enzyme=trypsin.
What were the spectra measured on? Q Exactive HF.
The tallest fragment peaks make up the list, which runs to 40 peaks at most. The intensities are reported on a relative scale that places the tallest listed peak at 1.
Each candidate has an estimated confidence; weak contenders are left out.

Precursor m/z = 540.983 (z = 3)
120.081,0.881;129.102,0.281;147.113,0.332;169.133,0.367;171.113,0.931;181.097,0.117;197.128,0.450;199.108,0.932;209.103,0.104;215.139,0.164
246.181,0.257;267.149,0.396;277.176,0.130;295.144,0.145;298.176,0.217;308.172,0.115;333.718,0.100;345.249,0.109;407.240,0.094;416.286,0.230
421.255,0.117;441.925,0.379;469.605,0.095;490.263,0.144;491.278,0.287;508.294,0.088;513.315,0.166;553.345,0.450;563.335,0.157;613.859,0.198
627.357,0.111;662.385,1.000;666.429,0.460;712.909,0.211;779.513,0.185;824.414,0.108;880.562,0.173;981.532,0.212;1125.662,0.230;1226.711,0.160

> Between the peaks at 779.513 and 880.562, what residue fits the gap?
Observed 101.049, residue mass 101.048, matched to threonine (T).

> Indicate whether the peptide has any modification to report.
No, nothing to report.

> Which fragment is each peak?
147.11: y1+ +K
246.18: y2+ +V
345.25: y3+ +V
416.29: y4+ +A
553.35: y5+ +H
277.18: y5++
666.43: y6+ +L
333.72: y6++
779.51: y7+ +I
880.56: y8+ +T
1125.66: y11+ +GST
563.34: y11++
1226.71: y12+ +T
613.86: y12++
662.39: y13++ +P
441.93: y13+++
712.91: y14++ +T
197.13: b2+ +VP
298.18: b3+ +T
129.10: y1-H2O+
824.41: b9-H2O+
169.13: a2+
171.11: int(AV)
181.10: int(PT-H2O)
199.11: int(PT)
209.10: int(HA)
215.14: int(TI)
308.17: int(HAV)
407.24: int(HAVV)
421.26: int(LHAV)

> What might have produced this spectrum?
#1 VPTPTGSTTILHAVVK	confident